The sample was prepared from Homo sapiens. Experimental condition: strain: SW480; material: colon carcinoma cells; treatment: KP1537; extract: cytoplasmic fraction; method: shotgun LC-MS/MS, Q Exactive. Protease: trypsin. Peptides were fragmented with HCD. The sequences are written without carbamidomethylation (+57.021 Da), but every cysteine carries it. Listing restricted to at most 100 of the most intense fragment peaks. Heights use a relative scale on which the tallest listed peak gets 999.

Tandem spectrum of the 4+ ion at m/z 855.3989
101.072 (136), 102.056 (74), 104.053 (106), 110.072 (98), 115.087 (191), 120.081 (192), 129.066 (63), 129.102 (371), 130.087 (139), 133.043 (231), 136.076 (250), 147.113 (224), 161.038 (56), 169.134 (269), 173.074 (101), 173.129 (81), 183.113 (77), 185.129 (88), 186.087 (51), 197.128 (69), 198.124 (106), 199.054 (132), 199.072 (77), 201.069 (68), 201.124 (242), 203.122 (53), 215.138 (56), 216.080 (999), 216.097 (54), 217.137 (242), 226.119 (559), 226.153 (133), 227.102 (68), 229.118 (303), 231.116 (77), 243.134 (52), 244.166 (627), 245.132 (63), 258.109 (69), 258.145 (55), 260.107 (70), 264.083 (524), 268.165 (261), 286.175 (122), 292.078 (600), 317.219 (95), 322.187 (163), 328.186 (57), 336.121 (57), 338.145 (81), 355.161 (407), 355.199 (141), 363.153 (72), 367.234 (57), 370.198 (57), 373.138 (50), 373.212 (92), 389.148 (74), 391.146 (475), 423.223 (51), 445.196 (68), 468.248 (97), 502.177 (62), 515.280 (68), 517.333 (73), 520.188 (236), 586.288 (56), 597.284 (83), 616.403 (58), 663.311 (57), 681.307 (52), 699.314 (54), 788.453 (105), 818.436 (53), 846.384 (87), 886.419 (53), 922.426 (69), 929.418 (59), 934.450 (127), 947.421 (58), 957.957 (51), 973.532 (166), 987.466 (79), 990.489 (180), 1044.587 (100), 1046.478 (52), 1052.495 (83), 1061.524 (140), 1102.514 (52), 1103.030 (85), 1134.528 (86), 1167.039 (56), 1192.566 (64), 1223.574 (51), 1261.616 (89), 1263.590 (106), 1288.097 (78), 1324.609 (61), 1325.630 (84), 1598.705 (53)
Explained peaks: 147.113 [y1 +K]; 244.166 [y2 +P]; 373.212 [y3 +E]; 515.280 [y5 +AA]; 258.145 [y5(2+)]; 886.419 [y8 +NQE]; 987.466 [y9 +T]; 1134.528 [y10 +F]; 1263.590 [y11 +E]; 957.957 [y17(2+)]; 1102.514 [y20(2+) +TST]; 1167.039 [y21(2+) +E]; 1223.574 [y22(2+) +L]; 1288.097 [y23(2+) +E]; 292.078 [b2 +CM]; 391.146 [b3 +V]; 520.188 [b4 +E]; 129.102 [y1-18]; 130.087 [y1-17]; 226.153 [y2-18]; 355.199 [y3-18]; 373.138 [b3-18]; 502.177 [b4-18]; 133.043 [a1]; 264.083 [a2]; 363.153 [a3]; 328.186 [internal VEV]; 355.161 [internal PQE]; 597.284 [internal PQELE]; 101.072 [imm Q]; 102.056 [imm E]; 104.053 [imm M]; 110.072 [imm H]; 120.081 [imm F]
Leading candidate: CMVEVPQELETSTGHSLEKEFTNQEAAEPK - almost certain, 99%
Modified residues: only the fixed ones
Calculated mass: 3417.5705 Da
Share of listed intensity explained: 43%
Organism: Homo sapiens
Measured neutral mass: 3417.566 Da
Residues whose order the peaks leave open: C1-M2, V5-Q7, T11-T13, G14-K19, N23-E25